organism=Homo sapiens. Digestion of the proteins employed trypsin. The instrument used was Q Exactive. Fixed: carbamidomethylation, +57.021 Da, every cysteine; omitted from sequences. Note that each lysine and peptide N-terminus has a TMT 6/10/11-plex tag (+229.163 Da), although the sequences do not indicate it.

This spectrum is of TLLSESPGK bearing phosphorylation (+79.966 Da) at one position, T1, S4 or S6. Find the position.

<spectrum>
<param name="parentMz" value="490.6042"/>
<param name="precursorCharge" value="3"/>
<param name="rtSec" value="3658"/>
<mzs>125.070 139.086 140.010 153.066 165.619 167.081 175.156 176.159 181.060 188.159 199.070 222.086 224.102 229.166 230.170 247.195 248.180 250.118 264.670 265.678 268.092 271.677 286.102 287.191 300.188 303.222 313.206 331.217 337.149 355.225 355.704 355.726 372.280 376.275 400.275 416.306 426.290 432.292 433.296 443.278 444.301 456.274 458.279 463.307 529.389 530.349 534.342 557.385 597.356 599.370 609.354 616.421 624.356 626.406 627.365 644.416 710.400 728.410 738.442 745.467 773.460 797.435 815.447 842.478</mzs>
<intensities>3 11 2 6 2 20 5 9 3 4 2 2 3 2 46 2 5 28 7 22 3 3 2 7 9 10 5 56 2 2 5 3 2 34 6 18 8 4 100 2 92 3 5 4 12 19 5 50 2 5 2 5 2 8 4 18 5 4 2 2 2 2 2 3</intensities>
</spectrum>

Modification at S6 explains b4 at 644.416 and b5 at 773.460; modification at S4 does not. Compatible with b1 at 331.217, b2 at 444.301 and b3 at 557.385: S6. Not compatible: T1. TLLSES[Phospho]PGK, with S6 as the site.

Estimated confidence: confident, 99%
Peak identities:
ion	m/z
whole tag	230.17
y3^2	265.68
y4-H3PO4^2	300.19
a1	303.22
b1	331.22
y1	376.28
a2	416.31
b2-H2O	426.29
y2	433.30
b2	444.30
a3	529.39
y3	530.35
b3	557.39
y4-H3PO4	599.37
a4	616.42
b4-H2O	626.41
b4	644.42
y5-H3PO4	728.41
a5	745.47
b5	773.46
y6-H3PO4	815.45
b6-H3PO4	842.48